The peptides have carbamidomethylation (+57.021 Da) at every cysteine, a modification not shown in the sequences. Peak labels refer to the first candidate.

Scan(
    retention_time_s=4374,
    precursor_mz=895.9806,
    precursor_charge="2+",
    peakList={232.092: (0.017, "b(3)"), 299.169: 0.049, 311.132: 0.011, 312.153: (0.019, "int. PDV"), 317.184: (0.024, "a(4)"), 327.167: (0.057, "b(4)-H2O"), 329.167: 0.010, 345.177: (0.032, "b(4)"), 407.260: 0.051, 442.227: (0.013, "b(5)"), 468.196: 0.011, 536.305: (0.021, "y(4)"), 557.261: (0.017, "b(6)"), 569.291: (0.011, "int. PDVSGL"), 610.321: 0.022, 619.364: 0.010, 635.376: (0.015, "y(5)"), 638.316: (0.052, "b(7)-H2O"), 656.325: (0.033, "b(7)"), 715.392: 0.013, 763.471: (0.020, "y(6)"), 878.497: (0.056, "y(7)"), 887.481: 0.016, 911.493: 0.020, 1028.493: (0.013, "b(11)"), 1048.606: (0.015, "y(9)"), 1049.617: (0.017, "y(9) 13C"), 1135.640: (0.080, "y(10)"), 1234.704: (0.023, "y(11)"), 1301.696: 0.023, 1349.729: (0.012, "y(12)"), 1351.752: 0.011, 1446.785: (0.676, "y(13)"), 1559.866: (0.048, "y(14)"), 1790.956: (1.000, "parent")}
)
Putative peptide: SGSIPDVSGLDKVEFLK, 0.99
Chemical formula: C80H131N19O27
Calculated monoisotopic mass: 1789.9462 Da
Explained intensity: 90%
Cleavages seen: 10 of 16
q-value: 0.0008
Precursor neutral mass: 1789.947 Da
Termini: one end was not made by the enzyme

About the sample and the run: The sample originates from Flavobacterium johnsoniae. Experimental condition: medium: CYE medium. Protease for the digest: trypsin. For these measurements the instrument was timsTOF Pro.